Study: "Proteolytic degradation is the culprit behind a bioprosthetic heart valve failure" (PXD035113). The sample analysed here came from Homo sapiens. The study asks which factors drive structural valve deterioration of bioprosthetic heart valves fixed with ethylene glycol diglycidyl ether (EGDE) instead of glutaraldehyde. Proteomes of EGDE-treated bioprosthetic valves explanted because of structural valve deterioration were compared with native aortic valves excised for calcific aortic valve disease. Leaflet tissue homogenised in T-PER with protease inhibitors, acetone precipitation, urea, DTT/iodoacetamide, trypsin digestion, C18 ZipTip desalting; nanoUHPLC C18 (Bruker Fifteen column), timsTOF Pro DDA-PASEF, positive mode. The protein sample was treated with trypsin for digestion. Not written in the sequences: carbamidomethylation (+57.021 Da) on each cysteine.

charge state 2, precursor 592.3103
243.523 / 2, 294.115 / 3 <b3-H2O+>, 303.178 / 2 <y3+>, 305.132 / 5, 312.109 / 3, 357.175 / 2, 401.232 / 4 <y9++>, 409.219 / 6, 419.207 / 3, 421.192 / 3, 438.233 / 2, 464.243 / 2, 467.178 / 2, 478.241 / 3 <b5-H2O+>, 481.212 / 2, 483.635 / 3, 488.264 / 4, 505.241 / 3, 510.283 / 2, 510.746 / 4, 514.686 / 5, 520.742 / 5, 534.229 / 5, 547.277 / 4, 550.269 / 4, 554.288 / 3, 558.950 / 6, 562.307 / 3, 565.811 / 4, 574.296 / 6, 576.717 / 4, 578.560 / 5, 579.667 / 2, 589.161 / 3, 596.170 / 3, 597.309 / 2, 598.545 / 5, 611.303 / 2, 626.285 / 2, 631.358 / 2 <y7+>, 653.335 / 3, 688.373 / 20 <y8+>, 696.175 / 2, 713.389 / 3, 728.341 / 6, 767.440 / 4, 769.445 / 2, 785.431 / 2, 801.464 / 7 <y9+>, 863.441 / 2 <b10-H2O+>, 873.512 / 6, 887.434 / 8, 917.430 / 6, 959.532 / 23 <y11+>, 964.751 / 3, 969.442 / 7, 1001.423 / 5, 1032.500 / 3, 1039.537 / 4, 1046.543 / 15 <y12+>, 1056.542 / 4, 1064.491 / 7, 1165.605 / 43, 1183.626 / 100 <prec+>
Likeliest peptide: HSSALGGASLGAR
Match confidence: 99%
Theoretical neutral mass: 1182.6105 Da | Bond coverage: 6 of 12 | Precursor neutral mass: 1182.606 Da | Stretches of unproven order: S3-A4, G7-L10, G11-R13